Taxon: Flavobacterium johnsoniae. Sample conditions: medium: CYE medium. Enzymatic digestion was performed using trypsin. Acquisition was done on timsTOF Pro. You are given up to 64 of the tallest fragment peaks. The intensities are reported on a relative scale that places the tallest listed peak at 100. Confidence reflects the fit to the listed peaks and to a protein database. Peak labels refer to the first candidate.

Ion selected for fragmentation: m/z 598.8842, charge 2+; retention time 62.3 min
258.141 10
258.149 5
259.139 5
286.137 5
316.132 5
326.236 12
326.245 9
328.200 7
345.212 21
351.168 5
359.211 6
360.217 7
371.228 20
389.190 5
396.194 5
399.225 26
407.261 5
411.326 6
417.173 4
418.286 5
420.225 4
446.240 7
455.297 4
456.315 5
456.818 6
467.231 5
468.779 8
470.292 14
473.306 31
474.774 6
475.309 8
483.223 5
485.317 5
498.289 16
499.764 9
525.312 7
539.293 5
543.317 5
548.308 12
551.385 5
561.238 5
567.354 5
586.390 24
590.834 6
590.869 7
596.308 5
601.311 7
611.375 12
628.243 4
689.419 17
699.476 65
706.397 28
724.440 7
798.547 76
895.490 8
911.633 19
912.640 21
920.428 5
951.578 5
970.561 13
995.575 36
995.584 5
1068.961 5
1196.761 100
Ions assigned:
1196.761 → precursor
798.547 → y7
699.476 → y6
473.306 → y4
399.225 → b4
586.390 → y5
912.640 → y8 isotope
345.212 → y3
371.228 → a4
911.633 → y8
498.289 → b5
611.375 → b6
326.245 → int IIV
475.309 → b9++
456.315 → y8++
258.149 → a3
286.137 → b3
455.297 → y4-H2O
Best match: N[Deamidated]GIIVIIKPTK, probability 0.95
Elemental formula: C56H101N13O15; Calculated mass: 1195.7540 Da; Share of listed intensity explained: 57%; Cleavages seen: 7 of 10; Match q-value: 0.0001; Observed mass: 1195.754 Da